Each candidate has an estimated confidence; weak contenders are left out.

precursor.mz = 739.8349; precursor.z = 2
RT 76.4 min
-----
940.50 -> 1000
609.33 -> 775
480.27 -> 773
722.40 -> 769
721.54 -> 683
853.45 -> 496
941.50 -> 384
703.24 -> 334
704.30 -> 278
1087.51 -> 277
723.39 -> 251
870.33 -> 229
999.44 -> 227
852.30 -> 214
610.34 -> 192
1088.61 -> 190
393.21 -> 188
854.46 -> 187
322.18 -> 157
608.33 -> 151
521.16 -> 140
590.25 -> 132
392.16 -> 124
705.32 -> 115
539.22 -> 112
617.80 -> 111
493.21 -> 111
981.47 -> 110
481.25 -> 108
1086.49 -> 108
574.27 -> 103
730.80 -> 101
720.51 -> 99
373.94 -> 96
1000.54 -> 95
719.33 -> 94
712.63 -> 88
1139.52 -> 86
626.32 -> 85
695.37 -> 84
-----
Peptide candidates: {"EDFFSLMESAFR": "98%"}
PTMs: none; Formula: C67H95N15O21S; Precursor mass error: +0.3 ppm; Share of listed intensity explained: 67%; Bonds covered: 8 of 11
Marked peaks: 940.50 = y8, 609.33 = y5, 480.27 = y4, 853.45 = y7, 941.50 = y8 M+1, 1087.51 = y9, 870.33 = b7, 999.44 = b8, 852.30 = b7-H2O, 610.34 = y5 M+1, 1088.61 = y9 M+1, 393.21 = y3, 854.46 = y7 M+1, 322.18 = y2, 608.33 = b5-H2O, 521.16 = b4-H2O, 392.16 = b3, 539.22 = b4, 617.80 = y10^2, 981.47 = b8-H2O, 481.25 = y4 M+1, 1086.49 = b9, 730.80 = precursor-H2O^2, 1000.54 = b8 M+1, 1139.52 = b10-H2O, 626.32 = b5

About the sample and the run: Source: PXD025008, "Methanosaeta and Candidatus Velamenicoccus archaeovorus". Experimental condition: run type: fraction series; organism: Methanosaeta and Candidatus Velamenicoccus archaeovorus (enrichment culture); material: cells; medium: methanogenic medium with limonene as carbon source; extract: 10 000 S pellet (10kS cells); fraction: gel slice 01. The sample was digested using trypsin. Acquired on LTQ Orbitrap Velos with CID. Low-resolution MS/MS; allow 0.5 m/z on fragment masses.